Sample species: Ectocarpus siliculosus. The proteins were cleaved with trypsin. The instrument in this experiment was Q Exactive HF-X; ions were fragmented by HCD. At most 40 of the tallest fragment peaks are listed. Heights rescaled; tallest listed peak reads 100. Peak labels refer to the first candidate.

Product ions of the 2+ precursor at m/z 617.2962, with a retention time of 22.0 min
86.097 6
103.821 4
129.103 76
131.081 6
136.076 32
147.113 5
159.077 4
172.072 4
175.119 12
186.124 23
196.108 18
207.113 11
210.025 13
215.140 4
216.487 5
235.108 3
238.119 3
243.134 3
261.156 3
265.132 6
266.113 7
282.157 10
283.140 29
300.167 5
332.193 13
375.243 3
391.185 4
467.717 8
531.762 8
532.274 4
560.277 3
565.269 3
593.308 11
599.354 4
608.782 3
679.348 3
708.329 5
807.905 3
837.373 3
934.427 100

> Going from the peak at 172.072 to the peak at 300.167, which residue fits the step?
The match is lysine (K): gap 128.095, residue mass 128.095.

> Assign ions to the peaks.
y1 +R: 175.119
y5: 593.308
y6 +D: 708.329
y7 +E: 837.373
y8 +P: 934.427
y8++: 467.717
y9++ +K: 531.762
y10++ +G: 560.277
b2 +NG: 172.072
b3 +K: 300.167
b3-H2O: 282.157
b3-NH3: 283.140
precursor-NH3++: 608.782
TG-CO internal: 131.081
TG internal: 159.077
GK internal: 186.124
Imm-Y: 136.076

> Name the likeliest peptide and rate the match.
NGKPEDYTGPR
Probability correct: 0.99

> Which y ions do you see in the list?
y1, y5, y6, y7, y8, y9 and y10.

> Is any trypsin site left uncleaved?
Missed cleavages: none.